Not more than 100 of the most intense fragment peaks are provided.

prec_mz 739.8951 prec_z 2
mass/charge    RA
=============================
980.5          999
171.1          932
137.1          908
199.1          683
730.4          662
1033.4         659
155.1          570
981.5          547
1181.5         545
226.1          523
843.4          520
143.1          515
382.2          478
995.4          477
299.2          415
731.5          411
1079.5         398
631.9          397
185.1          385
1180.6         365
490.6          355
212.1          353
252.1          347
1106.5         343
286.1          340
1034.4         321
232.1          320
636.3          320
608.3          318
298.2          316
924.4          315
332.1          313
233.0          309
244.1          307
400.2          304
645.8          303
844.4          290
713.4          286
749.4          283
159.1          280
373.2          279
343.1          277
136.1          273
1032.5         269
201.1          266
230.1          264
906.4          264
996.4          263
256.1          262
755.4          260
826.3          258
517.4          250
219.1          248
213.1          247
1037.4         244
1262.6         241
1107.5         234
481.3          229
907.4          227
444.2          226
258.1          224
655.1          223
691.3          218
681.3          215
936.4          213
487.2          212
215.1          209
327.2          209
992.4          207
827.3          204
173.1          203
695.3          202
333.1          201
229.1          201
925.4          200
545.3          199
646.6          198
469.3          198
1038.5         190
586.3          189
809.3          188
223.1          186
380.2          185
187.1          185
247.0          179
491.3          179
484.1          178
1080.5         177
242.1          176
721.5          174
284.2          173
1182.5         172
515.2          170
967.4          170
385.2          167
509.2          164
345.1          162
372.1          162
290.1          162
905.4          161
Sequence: GLQTVHINENFAK(+8.01)
Confidence in the match: 0.99
PTMs: a heavy SILAC label on K13
Elemental formula: C59[13C]6H103N17[15N]2O20
Monoisotopic mass: 1477.7769 Da
Bond coverage: 10 of 12
Protein: SNW domain-containing protein 1 (SNW1, Q13573)
Taxon: Homo sapiens
Measured neutral mass: 1477.776 Da
Residues the ladder does not order: G1-L2, N8-E9
Annotated peaks:
137.1	y1-H2O
143.1	a2
155.1	y1
171.1	b2
226.1	y2
299.2	b3
372.1	a4
373.2	y3
382.2	b4-H2O
400.2	b4
469.3	y4-H2O
481.3	b5-H2O
487.2	y4
636.3	b6
730.4	y6
731.5	y6 iso1
749.4	b7
843.4	y7
844.4	y7 iso1
980.5	y8
981.5	y8 iso1
992.4	b9
1079.5	y9
1080.5	y9 iso1
1106.5	b10
1107.5	b10 iso1
1180.6	y10

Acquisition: Sample source (organism): Homo sapiens. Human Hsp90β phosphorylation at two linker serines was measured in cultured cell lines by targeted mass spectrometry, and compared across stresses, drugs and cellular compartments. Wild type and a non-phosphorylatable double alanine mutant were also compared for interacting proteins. These spectra were measured on Orbitrap Fusion. MS2 resolution: low (0.5 m/z tolerance).